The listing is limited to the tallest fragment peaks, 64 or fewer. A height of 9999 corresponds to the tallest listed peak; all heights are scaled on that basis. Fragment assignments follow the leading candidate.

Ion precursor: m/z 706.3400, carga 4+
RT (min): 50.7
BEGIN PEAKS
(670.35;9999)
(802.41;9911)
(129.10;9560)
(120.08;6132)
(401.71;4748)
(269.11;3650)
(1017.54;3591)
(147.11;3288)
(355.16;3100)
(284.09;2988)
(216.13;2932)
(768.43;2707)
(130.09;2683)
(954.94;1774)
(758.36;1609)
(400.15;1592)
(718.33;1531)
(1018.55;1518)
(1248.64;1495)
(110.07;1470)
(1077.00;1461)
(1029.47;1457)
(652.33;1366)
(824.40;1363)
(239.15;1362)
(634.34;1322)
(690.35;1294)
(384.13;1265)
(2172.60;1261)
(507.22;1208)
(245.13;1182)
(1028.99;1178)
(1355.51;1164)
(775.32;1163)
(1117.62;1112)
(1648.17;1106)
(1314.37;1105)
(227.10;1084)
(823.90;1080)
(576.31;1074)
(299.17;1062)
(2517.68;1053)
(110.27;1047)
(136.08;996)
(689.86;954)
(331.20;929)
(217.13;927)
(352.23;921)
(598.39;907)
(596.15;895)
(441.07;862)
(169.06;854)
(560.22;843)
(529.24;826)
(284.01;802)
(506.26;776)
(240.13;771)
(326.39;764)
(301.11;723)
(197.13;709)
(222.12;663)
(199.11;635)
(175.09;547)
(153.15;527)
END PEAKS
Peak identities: H immonium = 110.07, b2-H2O++ = 120.08, y1-H2O = 129.10, y1-NH3 = 130.09, y1 = 147.11, int(PE-CO) = 199.11, int(SK) = 216.13, int(PF-CO) = 217.13, int(PE) = 227.10, b2-H2O = 239.15, b2-NH3 = 240.13, int(PF) = 245.13, int(MH) = 269.11, int(QLG) = 299.17, int(GQD) = 301.11, b3-H2O = 352.23, int(PEQ) = 355.16, int(DMH) = 384.13, int(MHM) = 400.15, y6++ = 401.71, y4 = 576.31, b6-H2O = 652.33, b6 = 670.35, y11++ = 689.86, y17+++ = 718.33, int(PFFDMH) = 775.32, y6 = 802.41, y13++ = 823.90, y13++ isotope = 824.40, y15++ = 954.94, y8 = 1017.54, y17++ = 1077.00
Top candidate: KQLGQDPFFDMHMMVSKPEQW[Oxidation]VK (prob. 0.90)
Chemical formula: C127H192N32O35S3; Matched intensity: 70%; Bonds covered: 8 of 22; Neutral mass: 2821.331 Da

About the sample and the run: The specimen is from Homo sapiens. The protein sample was treated with trypsin for digestion. The data were collected using HCD fragmentation.